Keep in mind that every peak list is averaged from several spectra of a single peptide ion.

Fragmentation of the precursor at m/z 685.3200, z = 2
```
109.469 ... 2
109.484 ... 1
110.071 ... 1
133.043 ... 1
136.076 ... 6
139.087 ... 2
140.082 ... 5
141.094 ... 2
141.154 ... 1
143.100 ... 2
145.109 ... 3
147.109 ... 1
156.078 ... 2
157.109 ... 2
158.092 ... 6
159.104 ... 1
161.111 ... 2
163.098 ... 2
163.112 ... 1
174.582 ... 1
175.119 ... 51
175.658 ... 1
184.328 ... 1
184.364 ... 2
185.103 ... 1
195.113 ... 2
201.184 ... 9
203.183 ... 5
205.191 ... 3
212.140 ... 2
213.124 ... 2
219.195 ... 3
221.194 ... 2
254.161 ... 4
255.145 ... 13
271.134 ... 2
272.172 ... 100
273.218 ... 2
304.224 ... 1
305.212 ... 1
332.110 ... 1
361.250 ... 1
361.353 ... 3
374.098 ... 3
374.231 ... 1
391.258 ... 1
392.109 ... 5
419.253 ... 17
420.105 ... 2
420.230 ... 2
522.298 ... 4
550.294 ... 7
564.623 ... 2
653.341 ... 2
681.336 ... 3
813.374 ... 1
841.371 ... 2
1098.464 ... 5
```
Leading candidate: [iTRAQ8plex]-NMMC[Carbamidomethyl]AADPR
Estimated confidence: very high
Modified residues: an iTRAQ 8-plex tag on the N-terminus and carbamidomethylation on C4
Calculated monoisotopic mass: 1368.6255 Da
Matched intensity: 70%
Bond coverage: 6 of 8
Assignments:
mz,ion
175.119,y1+
272.172,y2+
419.253,b1+
550.294,b2+
681.336,b3+
841.371,b4+
1098.464,b7+
157.109,y1-H2O+
158.092,y1-NH3+
254.161,y2-H2O+
255.145,y2-NH3+
391.258,a1+
522.298,a2+
653.341,a3+
813.374,a4+
133.043,imm C(cam)
305.212,intact tag

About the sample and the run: Source organism: Arabidopsis thaliana. The spectra were recorded with HCD fragmentation.